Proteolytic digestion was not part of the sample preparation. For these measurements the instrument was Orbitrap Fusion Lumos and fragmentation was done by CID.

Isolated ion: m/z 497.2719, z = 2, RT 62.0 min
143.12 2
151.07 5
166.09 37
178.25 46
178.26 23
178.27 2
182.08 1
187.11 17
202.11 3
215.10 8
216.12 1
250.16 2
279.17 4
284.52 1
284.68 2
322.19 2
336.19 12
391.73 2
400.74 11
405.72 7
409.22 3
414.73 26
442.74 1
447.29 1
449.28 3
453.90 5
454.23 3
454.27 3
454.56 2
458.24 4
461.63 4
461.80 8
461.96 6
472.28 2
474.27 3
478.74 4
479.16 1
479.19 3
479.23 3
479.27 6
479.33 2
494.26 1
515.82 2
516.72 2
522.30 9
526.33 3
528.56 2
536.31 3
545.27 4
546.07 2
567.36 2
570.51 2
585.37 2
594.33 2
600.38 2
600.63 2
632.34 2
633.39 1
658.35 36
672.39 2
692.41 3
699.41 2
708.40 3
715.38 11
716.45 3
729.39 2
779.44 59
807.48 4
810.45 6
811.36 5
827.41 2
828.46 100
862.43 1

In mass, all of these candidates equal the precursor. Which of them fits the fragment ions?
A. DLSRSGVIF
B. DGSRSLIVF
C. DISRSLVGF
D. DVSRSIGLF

D, sequence DVSRSIGLF. Matched b and y ions: 5 for A, 4 for B, 3 for C and 14 for D.

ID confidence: very strong
Fragment ions: y1 at 166.09; a2 at 187.11; b2 at 215.10; y2 at 279.17; y3 at 336.19; b8^2+ at 414.73; y4 at 449.28; b4 at 458.24; y5 at 536.31; b5 at 545.27; b6 at 658.35; y6 at 692.41; b7 at 715.38; y7 at 779.44; b8-18 at 810.45; b8 at 828.46
Probable co-eluting peptide: SVVSVISRF (2+), giving y2 at 322.19; y3 at 409.22; b5 at 472.28; y4 at 522.30; b6 at 585.37; b7 at 672.39; y6 at 708.40; y7 at 807.48